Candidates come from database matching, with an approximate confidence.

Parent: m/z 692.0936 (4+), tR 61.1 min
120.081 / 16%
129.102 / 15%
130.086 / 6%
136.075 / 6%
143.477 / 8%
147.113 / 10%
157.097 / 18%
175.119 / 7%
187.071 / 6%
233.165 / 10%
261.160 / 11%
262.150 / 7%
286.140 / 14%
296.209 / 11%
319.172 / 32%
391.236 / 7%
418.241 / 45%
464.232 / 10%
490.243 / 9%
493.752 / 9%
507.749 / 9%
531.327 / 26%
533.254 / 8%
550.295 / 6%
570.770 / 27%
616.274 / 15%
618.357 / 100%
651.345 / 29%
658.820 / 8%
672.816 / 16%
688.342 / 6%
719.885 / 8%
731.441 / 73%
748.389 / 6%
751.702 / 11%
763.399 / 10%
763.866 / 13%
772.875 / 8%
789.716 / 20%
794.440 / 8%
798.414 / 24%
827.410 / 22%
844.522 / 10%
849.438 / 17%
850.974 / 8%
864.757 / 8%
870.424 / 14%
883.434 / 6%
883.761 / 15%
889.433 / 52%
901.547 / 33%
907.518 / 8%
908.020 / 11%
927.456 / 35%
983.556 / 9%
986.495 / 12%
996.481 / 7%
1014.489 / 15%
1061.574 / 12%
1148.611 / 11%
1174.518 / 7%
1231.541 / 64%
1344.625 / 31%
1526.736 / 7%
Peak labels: 147.113: y1; 391.236: y3; 748.389: y6; 849.438: y7; 986.495: y8; 493.752: y8^2+; 550.295: y9^2+; 719.885: y12^2+; 763.399: y13^2+; 751.702: y18^3+; 789.716: y19^3+; 827.410: y20^3+; 870.424: y21^3+; 889.433: y22^3+; 157.097: b2; 286.140: b3; 130.086: y1-NH3; 129.102: a2; 120.081: Imm-F; 136.075: Imm-Y
Assignment: VGELNC[Carbamidomethyl]FEYKSPLEIHTIEDMIK [0.99]
Mods: carbamidomethylation on C6
Formula: C123H193N29O39S2
Calculated mass: 2764.3452 Da
Precursor error: +0.0 ppm
Intensity explained: 26%
Cleavages seen: 13 of 22
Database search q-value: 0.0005
Protein: Condensin complex subunit dpy-26 (dpy-26, G5EGE9)
Position in protein: 67-89
Organism: Caenorhabditis elegans
Stretches of unproven order: C6-K10, P12-E14, I18-D20, M21-I22

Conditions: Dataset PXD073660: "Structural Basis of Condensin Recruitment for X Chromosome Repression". Material from Caenorhabditis elegans was analysed. Sample details: treatment: BS3 cross-linking; dose: 0.5 mM BS3; extract: in-gel trypsin digest of cross-linked bands. Protease: trypsin. The experiment used Orbitrap Ascend as its mass spectrometer.